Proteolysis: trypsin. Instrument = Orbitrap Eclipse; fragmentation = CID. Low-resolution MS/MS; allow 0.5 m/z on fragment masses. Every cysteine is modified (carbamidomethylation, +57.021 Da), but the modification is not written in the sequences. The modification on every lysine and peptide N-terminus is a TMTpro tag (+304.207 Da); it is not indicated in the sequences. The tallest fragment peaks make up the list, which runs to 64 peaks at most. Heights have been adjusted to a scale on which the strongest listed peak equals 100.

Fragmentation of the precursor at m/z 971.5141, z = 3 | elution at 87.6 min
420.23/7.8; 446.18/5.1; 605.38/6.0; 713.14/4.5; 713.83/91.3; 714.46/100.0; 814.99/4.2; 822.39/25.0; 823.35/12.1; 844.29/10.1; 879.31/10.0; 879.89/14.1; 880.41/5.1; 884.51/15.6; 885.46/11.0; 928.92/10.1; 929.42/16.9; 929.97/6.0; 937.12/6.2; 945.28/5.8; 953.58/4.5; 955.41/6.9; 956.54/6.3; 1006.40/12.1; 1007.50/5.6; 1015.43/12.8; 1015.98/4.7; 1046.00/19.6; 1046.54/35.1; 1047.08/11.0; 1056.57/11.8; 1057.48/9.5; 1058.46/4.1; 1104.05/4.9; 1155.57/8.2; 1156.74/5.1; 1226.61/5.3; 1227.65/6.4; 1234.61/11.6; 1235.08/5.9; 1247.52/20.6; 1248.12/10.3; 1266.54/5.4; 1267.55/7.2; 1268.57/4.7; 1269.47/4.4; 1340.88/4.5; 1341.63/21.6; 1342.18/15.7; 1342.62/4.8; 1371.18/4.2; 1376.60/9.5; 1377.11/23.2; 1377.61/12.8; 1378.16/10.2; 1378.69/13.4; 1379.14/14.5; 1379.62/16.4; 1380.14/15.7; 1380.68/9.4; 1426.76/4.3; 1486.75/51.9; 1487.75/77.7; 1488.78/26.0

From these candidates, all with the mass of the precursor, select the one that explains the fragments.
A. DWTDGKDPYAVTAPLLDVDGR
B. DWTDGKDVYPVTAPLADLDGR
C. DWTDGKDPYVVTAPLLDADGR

DWTDGKDPYAVTAPLLDVDGR, choice A.

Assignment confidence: high
Peaks accounted for:
  446.18 y4
  884.51 y8
  955.41 y9
  1056.57 y10
  1155.57 y11
  1226.61 y12
  1486.75 y14
  1046.54 y17^2
  1104.05 y18^2
  1247.52 y20^2
  420.23 b1
  822.39 b4
  1426.76 b7
  713.83 b7^2
  879.89 b10^2
  929.42 b11^2
  1015.43 b13^2
  1234.61 b17^2
  1341.63 b19^2
  823.35 b4+i
  885.46 y8+i
  1057.48 y10+i
  1156.74 y11+i